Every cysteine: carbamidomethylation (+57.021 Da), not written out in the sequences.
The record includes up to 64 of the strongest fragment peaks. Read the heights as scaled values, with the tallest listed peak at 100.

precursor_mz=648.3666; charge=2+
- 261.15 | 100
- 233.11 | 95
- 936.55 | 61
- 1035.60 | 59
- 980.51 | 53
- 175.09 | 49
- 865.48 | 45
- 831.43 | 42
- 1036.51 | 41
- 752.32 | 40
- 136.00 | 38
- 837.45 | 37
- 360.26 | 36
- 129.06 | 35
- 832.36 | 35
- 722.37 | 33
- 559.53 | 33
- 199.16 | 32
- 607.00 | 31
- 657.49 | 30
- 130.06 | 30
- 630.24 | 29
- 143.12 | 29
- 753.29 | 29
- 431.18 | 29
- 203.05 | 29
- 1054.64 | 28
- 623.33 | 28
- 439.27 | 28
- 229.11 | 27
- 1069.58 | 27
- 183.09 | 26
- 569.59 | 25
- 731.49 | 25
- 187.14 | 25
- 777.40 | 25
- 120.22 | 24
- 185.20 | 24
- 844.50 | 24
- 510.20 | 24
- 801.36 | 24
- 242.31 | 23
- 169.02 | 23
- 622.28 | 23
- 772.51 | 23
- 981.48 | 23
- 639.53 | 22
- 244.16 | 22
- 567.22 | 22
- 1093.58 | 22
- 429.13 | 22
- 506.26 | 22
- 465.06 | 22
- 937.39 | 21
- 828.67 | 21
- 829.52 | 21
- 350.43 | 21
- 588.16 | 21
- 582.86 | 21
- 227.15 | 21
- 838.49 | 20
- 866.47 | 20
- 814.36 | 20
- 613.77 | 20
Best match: LFVVDYEGILK
Confidence in the match: almost certain
PTMs: none
Chemical formula: C63H98N12O17
Monoisotopic mass: 1294.7173 Da
Precursor mass error: +1.0 ppm
Cleavages seen: 5 of 10
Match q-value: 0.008
Neutral mass: 1294.719 Da
What each peak is: 120.22 F immonium, 129.06 y1-H2O, 136.00 Y immonium, 233.11 a2, 261.15 b2, 360.26 b3, 559.53 y5, 639.53 precursor-H2O++, 722.37 y6, 837.45 y7, 838.49 y7 isotope, 936.55 y8, 937.39 y8 isotope, 1035.60 y9

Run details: Protease for the digest: trypsin. Run on Orbitrap Fusion, fragmented with HCD. Fragments were measured at unit resolution, so match them within 0.5 m/z.